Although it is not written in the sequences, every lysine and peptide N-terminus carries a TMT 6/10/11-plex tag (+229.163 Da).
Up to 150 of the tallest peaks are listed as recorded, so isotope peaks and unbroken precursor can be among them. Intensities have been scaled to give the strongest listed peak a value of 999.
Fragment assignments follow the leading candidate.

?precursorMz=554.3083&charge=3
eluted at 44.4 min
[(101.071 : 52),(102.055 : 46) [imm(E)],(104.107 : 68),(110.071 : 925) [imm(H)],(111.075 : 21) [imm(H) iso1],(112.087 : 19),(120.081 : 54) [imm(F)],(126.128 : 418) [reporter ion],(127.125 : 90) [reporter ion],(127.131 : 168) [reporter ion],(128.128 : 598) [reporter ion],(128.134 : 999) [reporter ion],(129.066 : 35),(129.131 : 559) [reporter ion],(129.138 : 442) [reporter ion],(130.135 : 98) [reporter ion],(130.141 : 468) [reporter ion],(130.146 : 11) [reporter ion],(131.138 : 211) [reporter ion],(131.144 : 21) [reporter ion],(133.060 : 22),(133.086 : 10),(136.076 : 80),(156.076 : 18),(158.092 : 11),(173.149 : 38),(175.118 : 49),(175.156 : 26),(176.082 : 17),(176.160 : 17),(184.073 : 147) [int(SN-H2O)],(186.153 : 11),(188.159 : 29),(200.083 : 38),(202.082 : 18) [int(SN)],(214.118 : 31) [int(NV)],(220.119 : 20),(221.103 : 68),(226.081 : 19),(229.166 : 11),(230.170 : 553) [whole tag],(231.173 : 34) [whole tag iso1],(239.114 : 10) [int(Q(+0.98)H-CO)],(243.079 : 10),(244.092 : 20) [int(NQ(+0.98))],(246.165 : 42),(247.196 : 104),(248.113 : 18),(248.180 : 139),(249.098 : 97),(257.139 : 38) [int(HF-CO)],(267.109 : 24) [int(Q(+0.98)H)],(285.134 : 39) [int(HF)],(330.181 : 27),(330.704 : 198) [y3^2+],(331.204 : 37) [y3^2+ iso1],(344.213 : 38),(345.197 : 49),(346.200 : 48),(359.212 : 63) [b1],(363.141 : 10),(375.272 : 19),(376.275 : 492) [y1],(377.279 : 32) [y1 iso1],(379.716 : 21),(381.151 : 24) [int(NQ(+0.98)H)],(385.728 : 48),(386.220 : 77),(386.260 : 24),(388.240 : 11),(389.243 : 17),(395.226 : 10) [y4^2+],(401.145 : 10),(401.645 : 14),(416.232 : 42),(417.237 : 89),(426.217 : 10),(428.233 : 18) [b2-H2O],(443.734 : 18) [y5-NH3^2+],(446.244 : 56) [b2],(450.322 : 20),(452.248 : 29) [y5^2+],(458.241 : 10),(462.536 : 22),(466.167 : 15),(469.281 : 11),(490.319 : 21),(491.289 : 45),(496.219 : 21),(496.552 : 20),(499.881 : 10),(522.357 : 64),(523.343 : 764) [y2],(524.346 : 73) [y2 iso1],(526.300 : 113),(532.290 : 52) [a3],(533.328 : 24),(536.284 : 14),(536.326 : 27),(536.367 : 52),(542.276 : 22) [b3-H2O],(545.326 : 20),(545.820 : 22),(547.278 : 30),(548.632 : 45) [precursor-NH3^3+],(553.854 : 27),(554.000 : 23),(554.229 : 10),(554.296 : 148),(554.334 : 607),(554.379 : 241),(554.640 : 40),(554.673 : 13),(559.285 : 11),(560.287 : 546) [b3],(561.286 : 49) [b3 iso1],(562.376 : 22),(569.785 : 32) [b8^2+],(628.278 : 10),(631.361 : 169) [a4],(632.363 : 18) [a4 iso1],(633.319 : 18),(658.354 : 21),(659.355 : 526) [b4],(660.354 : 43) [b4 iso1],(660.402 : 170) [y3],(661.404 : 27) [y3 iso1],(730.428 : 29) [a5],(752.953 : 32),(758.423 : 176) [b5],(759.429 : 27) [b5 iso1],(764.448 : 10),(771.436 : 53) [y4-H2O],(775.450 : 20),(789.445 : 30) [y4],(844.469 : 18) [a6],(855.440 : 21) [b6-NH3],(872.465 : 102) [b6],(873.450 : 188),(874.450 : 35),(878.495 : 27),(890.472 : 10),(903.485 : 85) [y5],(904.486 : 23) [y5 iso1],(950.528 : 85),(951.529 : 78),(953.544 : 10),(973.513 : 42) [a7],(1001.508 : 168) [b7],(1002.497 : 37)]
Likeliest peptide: ESNVVNQ(+0.98)HFK 0.60 / ESNVVN(+0.98)QHFK 0.40
Positional isomers that this scan does not fully resolve.
Organism: Plasmodium falciparum
Observed mass: 1659.903 Da

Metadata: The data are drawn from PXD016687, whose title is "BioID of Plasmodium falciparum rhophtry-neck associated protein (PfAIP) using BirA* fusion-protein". Source species: Plasmodium falciparum. Schizont-stage infected erythrocytes purified, lysed; streptavidin pull-down of biotinylated proteins, on-bead trypsin digestion, TMT6plex labelling and pooling; nanoLC C18 (HSS T3), Q Exactive Plus, positive DDA. Experimental condition: material: schizont-infected erythrocytes; genotype: PfAIP-2xFKBP-GFP with mCherry-FRB-BirA* ligase; extract: streptavidin enrichment of biotinylated proteins; method: TMT labelling, nanoLC-MS/MS Q Exactive Plus, positive DDA; mixed samples: rapalog-treated and untreated. The protease used was trypsin.